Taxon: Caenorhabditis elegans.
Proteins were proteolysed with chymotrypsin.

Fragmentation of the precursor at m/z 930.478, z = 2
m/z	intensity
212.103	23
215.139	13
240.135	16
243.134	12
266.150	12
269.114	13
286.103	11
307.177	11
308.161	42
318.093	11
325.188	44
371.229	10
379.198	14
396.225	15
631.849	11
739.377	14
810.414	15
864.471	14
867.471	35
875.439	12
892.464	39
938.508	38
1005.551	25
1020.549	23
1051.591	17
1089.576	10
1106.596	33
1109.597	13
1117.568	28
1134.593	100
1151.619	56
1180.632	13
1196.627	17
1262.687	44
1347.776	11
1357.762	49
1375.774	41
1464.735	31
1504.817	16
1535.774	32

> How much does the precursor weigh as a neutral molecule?
1858.941 Da, which is the difference m/z − 1.00728 multiplied by 2.

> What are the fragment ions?
269.114,y2+
1464.735,y12+
1535.774,y13+
212.103,b2+
325.188,b3+
396.225,b4+
892.464,b8+
1005.551,b9+
1134.593,b10+
1262.687,b11+
631.849,b11++
1375.774,b12+
1504.817,b13+
307.177,b3-H2O+
308.161,b3-NH3+
379.198,b4-NH3+
875.439,b8-NH3+
1117.568,b10-NH3+
1357.762,b12-H2O+
864.471,a8+
1106.596,a10+
1347.776,a12+
215.139,int. EI-CO
243.134,int. EI
371.229,int. IEK
739.377,int. PRNEIE

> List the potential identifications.
NPIAPRNEIEKIESSY
Probability correct: 0.99

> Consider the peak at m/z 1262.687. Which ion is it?
The ion at m/z 1262.687 is b11+, corresponding to the first 11 residues (NPIAPRNEIEK), charge 1+.